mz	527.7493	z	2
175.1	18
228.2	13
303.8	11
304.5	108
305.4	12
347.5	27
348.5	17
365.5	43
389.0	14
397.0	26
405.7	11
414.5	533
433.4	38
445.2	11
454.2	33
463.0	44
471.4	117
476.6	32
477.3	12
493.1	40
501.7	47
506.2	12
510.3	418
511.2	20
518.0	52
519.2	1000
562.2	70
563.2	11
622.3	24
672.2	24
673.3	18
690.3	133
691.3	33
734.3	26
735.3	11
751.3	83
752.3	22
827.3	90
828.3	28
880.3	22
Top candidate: LNHQEEER
Est. probability: 0.99
Other contenders: -
PTMs: none
Chemical formula: C42H67N15O17
Calculated mass: 1053.4839 Da
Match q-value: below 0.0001
Observed mass: 1053.484 Da
Annotated peaks:
175.1	18 (?)
228.2	13 (?)
303.8	11 (?)
304.5	108 (y2+)
305.4	12 (?)
347.5	27 (?)
348.5	17 (?)
365.5	43 (?)
389.0	14 (?)
397.0	26 (?)
405.7	11 (?)
414.5	533 (y6++)
433.4	38 (y3+)
445.2	11 (?)
454.2	33 (?)
463.0	44 (?)
471.4	117 (y7++)
476.6	32 (?)
477.3	12 (?)
493.1	40 (b4+)
501.7	47 (?)
506.2	12 (?)
510.3	418 (?)
511.2	20 (?)
518.0	52 (?)
519.2	1000 (?)
562.2	70 (y4+)
563.2	11 (y4+ 13C)
622.3	24 (b5+)
672.2	24 (y5-H2O+)
673.3	18 (?)
690.3	133 (y5+)
691.3	33 (y5+ 13C)
734.3	26 (b6-NH3+)
735.3	11 (b6-NH3+ 13C)
751.3	83 (b6+)
752.3	22 (b6+ 13C)
827.3	90 (y6+)
828.3	28 (y6+ 13C)
880.3	22 (b7+)

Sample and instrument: The sample was prepared from Bemisia tabaci. Recorded for this sample: material: whole adult insects; medium: cotton seedlings. The peptides come from proteins digested with trypsin. Spectrometer: LTQ Orbitrap Velos. Fragment tolerance: 0.5 m/z.